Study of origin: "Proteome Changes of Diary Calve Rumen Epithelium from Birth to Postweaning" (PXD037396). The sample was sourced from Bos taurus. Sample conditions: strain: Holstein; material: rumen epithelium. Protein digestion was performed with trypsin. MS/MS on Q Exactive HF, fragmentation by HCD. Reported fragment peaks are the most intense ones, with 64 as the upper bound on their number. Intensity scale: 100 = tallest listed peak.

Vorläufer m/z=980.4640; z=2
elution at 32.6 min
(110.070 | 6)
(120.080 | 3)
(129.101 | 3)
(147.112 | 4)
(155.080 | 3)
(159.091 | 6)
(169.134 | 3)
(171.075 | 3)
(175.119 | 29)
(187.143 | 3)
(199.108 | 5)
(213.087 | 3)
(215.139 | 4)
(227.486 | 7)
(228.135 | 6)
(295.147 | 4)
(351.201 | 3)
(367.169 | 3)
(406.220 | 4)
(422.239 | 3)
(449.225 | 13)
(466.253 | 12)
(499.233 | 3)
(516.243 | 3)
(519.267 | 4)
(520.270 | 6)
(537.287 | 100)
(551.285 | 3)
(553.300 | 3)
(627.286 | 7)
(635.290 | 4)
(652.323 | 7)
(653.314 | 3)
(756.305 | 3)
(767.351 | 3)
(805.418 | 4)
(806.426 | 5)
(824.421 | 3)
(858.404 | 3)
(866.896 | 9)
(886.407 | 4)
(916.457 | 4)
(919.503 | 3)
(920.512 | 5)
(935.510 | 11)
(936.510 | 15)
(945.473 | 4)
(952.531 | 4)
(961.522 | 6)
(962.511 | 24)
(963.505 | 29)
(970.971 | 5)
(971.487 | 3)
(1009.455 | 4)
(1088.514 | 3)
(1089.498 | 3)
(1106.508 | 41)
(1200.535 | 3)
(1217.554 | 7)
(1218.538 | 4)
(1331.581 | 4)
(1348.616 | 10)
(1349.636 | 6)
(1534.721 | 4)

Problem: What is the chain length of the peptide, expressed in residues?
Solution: Peptide length = 17 residues.

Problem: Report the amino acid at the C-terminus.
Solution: That is lysine (K).

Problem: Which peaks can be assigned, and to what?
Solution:
- y1 +K, 147.112
- y3 +GF, 351.201
- y4 +A, 422.239
- y5 +E, 551.285
- y6 +T, 652.323
- y7 +D, 767.351
- y9 +NQ, 1009.455
- y10 +P, 1106.508
- y12 +NQ, 1348.616
- y15^2 +PTW, 866.896
- b2 +LN, 228.135
- y1-H2O, 129.101
- y10-H2O, 1088.514
- y10-NH3, 1089.498
- y11-NH3, 1217.554
- y12-NH3, 1331.581
- int(PTWNQ), 627.286
- immonium F, 120.080
- immonium W, 159.091

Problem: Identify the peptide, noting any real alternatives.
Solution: LNPTWNQPNQDTEAGFK
ID confidence: near certain, 99%
Also possible: none

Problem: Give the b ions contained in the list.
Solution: b2.